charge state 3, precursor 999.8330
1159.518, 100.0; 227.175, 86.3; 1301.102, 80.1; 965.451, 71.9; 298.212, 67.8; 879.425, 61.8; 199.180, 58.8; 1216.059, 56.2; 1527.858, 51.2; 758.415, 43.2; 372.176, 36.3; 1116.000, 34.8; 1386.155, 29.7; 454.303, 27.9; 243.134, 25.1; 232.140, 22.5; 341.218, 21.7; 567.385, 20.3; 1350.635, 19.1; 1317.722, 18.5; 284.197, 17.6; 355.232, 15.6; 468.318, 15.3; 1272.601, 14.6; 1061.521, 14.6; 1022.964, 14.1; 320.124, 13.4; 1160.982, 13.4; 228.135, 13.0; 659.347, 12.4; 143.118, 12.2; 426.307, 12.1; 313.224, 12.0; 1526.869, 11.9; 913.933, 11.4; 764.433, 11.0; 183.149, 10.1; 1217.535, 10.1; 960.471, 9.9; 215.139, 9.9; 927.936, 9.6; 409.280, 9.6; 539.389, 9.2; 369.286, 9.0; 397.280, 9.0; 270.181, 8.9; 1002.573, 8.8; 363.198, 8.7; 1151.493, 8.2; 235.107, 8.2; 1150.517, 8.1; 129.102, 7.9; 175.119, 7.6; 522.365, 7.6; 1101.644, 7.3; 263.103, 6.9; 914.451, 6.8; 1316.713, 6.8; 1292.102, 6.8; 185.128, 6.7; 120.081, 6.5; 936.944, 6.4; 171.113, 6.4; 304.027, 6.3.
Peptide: ILAVGLISGEDGN(deam)RYTFETSDVANLEGR
Assignment confidence: 98%
Other contenders: none found
Modifications: deamidation on N13
Chemical formula: C129H205N35O47
Matched intensity: 76%
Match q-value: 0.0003
Residues the ladder does not order: G9-E10, R14-E18, S20-D21, A23-E26
Peaks accounted for: 120.08 [immonium F], 143.12 [AV-CO internal], 171.11 [AV internal], 175.12 [y1], 185.13 [LA internal], 199.18 [a2], 215.14 [LE-CO internal], 227.18 [b2], 228.14 [NL internal], 232.14 [y2], 243.13 [LE internal], 270.18 [VGL internal], 284.20 [LAV internal], 298.21 [b3], 341.22 [LAVG internal], 369.29 [a4], 397.28 [b4], 426.31 [a5], 454.30 [b5], 539.39 [a6], 567.39 [b6], 659.35 [y6], 758.42 [y7], 879.43 [y15(2+)], 927.94 [y16-H2O(2+)], 936.94 [y16(2+)], 960.47 [y9], 965.45 [y17(2+)], 1022.96 [y18(2+)], 1061.52 [y10], 1116.00 [y20(2+)], 1150.52 [y21-H2O(2+)], 1159.52 [y21(2+)], 1216.06 [y22(2+)], 1272.60 [y23(2+)], 1292.10 [y24-H2O(2+)], 1301.10 [y24(2+)], 1350.64 [y25(2+)], 1386.16 [y26(2+)]

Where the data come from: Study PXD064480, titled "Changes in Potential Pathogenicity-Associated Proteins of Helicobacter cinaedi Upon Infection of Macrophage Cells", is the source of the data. Species: Helicobacter cinaedi CCUG 18818 = ATCC BAA-847. Sample conditions: strain: ATCC BAA-847. Cleavage enzyme: trypsin. Which instrument? Q Exactive HF.